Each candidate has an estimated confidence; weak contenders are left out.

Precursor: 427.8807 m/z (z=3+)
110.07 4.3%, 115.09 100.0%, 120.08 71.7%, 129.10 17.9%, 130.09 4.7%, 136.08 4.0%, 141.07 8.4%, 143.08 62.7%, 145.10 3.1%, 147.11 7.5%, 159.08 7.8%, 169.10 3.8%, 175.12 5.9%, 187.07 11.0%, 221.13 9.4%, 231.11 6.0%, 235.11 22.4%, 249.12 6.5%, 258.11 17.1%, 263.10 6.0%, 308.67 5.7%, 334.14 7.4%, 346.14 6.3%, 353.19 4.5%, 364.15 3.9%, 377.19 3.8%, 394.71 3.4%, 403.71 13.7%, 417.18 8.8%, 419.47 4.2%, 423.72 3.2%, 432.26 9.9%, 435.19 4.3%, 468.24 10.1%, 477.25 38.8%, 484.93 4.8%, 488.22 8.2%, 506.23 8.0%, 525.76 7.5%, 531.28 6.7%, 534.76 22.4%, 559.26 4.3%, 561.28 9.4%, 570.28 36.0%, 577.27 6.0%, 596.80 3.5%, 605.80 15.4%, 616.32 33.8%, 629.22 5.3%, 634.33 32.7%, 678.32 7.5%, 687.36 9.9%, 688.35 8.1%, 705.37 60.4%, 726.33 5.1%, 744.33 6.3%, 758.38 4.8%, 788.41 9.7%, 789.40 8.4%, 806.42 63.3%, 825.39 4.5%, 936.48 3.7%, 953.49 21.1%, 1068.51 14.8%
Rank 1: AAADFTAW[+15.9949]REK (90%)
Mods: oxidation on W8; Formula: C57H84N16O18; Error: +4.1 ppm; Share of listed intensity explained: 85%; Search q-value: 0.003; Source protein: Uncharacterized conserved protein, DUF1015 family (SAMN02745219_02445, A0A1M6IWM8); Position in protein: 68-78; Observed mass: 1280.620 Da
Peak assignments: 147.11: y1, 432.26: y3, 634.33: y4, 705.37: y5, 353.19: y5²⁺, 806.42: y6, 403.71: y6²⁺, 953.49: y7, 477.25: y7²⁺, 1068.51: y8, 534.76: y8²⁺, 570.28: y9²⁺, 605.80: y10²⁺, 143.08: b2, 129.10: y1-H2O, 130.09: y1-NH3, 616.32: y4-H2O, 308.67: y4-H2O²⁺, 687.36: y5-H2O, 788.41: y6-H2O, 394.71: y6-H2O²⁺, 468.24: y7-H2O²⁺, 525.76: y8-H2O²⁺, 561.28: y9-H2O²⁺, 596.80: y10-H2O²⁺, 115.09: a2, 159.08: int. AD-CO, 187.07: int. AD, 221.13: int. FT-CO, 231.11: int. FT-H2O, 235.11: int. DF-CO, 249.12: int. FT, 258.11: int. AAD, 263.10: int. DF, 334.14: int. ADF, 346.14: int. DFT-H2O, 364.15: int. DFT, 435.19: int. ADFT, 559.26: int. AW[+15.9949]RE, 120.08: imm. F

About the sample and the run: The material is from Desulfofundulus sp. TPOSR. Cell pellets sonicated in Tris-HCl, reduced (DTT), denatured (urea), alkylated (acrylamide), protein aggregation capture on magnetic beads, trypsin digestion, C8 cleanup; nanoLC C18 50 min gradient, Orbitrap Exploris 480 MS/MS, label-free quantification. Conditions of this sample: strain: TPOSR (DSM 110707); genome: GCF_011393055.1; material: cells; treatment: lactate (20 mM) as electron donor; time: mid-exponential phase. Protease used: trypsin. The fragmentation method was HCD, and the measurements were made on Orbitrap Exploris 480.